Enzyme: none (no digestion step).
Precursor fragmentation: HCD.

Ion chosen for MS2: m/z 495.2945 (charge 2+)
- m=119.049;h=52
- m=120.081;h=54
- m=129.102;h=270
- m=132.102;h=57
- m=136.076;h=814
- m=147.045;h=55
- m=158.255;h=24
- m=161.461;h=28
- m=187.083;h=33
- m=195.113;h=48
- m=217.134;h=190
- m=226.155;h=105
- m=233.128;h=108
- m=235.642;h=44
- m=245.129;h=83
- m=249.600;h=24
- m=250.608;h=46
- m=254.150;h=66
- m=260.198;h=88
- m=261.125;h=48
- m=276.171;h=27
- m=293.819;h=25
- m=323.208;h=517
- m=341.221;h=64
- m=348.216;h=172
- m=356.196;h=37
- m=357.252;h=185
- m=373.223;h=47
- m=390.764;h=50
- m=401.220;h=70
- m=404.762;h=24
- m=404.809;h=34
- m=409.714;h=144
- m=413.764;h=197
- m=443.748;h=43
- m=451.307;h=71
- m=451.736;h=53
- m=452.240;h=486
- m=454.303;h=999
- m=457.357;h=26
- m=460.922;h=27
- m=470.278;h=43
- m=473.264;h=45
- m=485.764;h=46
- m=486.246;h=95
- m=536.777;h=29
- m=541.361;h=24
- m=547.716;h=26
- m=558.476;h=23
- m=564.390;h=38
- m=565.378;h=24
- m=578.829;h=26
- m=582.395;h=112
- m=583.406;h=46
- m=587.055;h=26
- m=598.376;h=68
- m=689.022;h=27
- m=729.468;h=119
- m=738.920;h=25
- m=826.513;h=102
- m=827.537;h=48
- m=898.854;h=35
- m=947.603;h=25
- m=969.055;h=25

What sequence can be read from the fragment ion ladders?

Taking the precursor at m/z 495.2945 with its charge of 2+, we get a neutral mass of 988.574 Da.

From the C-terminus, the y series, with water plus one proton (19.018) as its origin:
y1 132.102: +113.084 = L/I
y2 260.198: +128.096 = K
y3 357.252: +97.054 = P
y4 454.303: +97.051 = P
y5 582.395: +128.092 = K
y6 729.468: +147.073 = F
y7 826.513: +97.045 = P
Mass difference, last y ion to MH+: 163.07 = Y

The matched peptide is YPFKPPKI, calculated mass 988.575 Da. These steps cannot tell L from I.

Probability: 99%
Fragment assignments:
y1 +I	132.102
y2 +K	260.198
y3 +P	357.252
y4 +P	454.303
y5 +K	582.395
y6 +F	729.468
y7 +P	826.513
y7(2+)	413.764
b2 +YP	261.125
y5-17	565.378
a2	233.128
internal PP	195.113
internal PF-28	217.134
internal KP	226.155
internal PF	245.129
internal FK	276.171
internal KPP	323.208
internal PFK	373.223
internal PFKP	470.278
immonium F	120.081
immonium Y	136.076